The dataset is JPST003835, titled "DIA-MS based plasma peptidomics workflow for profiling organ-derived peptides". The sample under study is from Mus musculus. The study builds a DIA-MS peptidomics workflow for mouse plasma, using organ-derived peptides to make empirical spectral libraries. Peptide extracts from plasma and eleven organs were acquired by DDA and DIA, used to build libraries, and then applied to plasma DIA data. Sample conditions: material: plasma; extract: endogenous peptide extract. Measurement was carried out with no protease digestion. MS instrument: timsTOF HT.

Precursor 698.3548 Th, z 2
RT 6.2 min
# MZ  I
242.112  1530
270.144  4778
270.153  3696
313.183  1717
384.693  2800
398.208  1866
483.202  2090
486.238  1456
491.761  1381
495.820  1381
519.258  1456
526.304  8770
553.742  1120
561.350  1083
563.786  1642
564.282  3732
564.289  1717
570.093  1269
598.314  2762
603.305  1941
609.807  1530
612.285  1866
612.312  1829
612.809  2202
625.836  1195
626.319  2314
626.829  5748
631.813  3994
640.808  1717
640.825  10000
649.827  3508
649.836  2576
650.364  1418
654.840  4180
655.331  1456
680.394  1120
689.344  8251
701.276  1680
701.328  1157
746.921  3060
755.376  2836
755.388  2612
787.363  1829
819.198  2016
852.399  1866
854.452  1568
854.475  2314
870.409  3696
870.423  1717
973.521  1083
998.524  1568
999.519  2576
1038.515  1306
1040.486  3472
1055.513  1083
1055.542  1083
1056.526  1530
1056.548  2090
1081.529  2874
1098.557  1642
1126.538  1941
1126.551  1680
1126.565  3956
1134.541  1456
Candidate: SGPVGKDGRSGQPGP
Match confidence: 99%
PTMs: none | Chemical formula: C57H94N20O21 | Precursor mass error: +3.4 ppm | Explained intensity: 46% | Backbone bonds with an ion: 11 of 14 | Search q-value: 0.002 | Protein's organism: Mus musculus | Residues the ladder does not order: G8-R9, S10-Q12
Annotation: 640.825: b14^2, 526.304: b6, 689.344: precursor-18^2, 270.144: y3, 654.840: y14^2, 631.813: b14-18^2, 1126.565: b12, 870.409: y9, 755.376: y8, 626.319: y13^2, 612.809: b13^2+i, 603.305: b13-18^2, 398.208: b5, 852.399: y9-18, 612.312: b13^2, 564.289: b12^2+i, 563.786: b12^2, 854.452: b9, 242.112: b3, 519.258: y11-18^2, 1038.515: y11-17, 1055.513: y11